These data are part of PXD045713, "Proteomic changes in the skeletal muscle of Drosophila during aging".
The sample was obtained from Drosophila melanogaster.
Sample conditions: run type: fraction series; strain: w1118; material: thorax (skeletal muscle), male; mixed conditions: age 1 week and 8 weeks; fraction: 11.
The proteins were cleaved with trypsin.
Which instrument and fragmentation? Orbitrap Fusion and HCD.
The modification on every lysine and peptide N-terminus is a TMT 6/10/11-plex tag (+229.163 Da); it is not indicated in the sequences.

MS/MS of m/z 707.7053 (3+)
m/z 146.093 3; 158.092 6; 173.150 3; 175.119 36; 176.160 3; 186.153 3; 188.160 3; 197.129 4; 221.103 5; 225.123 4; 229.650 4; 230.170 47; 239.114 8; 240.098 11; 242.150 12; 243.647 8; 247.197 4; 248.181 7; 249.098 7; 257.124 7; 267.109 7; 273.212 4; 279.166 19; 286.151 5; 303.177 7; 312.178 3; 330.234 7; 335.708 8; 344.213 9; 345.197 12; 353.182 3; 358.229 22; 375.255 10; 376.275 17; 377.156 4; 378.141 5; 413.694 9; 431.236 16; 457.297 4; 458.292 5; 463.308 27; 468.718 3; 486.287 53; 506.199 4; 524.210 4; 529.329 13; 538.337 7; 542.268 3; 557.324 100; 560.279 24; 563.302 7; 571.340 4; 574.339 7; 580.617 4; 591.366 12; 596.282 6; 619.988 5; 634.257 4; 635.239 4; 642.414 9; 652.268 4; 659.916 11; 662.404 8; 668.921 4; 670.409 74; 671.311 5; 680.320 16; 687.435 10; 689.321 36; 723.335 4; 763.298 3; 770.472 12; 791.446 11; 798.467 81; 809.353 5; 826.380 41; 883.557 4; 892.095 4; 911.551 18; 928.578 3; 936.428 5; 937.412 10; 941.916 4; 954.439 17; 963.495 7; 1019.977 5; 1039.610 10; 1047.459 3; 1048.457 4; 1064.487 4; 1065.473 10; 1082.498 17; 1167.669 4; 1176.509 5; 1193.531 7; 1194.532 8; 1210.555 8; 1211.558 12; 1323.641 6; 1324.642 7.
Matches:
#1 QQALQLQQQHEEQQR, very strong
Share of listed intensity explained: 70%
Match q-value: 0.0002
Taxon: Drosophila melanogaster
Order taken from the database: none
Annotation: 158.092 [y1-NH3+], 175.119 [y1+], 230.170 [whole tag], 239.114 [int. HE-CO], 242.150 [int. LQ], 249.098 [int. HE-H2O], 257.124 [int. QQ], 267.109 [int. HE], 286.151 [y2-NH3+], 303.177 [y2+], 330.234 [a1+], 358.229 [b1+], 413.694 [y6++], 431.236 [y3+], 458.292 [a2+], 468.718 [y7-H2O++], 486.287 [b2+], 524.210 [int. QHEE], 529.329 [a3+], 542.268 [y4-H2O+], 557.324 [b3+], 560.279 [y4+], 642.414 [a4+], 670.409 [b4+], 671.311 [y5-H2O+], 689.321 [y5+], 770.472 [a5+], 798.467 [b5+], 809.353 [y6-NH3+], 826.380 [y6+], 883.557 [a6+], 911.551 [b6+], 936.428 [y7-H2O+], 937.412 [y7-NH3+], 954.439 [y7+], 1039.610 [b7+], 1064.487 [y8-H2O+], 1065.473 [y8-NH3+], 1082.498 [y8+], 1167.669 [b8+], 1193.531 [y9-NH3+], 1194.532 [y9-NH3+ isotope], 1210.555 [y9+], 1211.558 [y9+ isotope], 1323.641 [y10+], 1324.642 [y10+ isotope]